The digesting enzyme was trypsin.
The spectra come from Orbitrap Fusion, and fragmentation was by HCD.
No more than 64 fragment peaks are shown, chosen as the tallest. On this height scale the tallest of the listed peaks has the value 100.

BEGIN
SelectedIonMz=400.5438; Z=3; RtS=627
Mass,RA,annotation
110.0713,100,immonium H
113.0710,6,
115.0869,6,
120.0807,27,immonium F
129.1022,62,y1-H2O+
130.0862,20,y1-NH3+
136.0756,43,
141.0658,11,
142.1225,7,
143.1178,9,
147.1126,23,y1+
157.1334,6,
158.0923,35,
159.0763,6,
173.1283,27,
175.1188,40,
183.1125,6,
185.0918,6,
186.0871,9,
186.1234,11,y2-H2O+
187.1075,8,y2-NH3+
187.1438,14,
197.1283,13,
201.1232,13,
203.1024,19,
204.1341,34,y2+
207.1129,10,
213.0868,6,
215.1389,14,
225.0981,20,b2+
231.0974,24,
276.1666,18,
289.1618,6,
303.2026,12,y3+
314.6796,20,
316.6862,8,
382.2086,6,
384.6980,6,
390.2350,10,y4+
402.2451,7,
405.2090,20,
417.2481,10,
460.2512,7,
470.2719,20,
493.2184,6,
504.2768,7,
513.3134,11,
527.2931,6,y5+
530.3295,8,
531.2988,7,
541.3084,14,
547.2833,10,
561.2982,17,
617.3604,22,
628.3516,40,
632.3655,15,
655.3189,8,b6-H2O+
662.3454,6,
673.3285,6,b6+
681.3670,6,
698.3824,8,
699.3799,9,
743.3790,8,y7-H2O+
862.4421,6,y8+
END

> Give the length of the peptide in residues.
The peptide is 11 residues long.

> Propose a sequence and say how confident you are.
HSITSFHSVGK (confident)

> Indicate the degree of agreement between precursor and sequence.
The theoretical value, m/z 400.5438, yields a relative error of +0.1 ppm.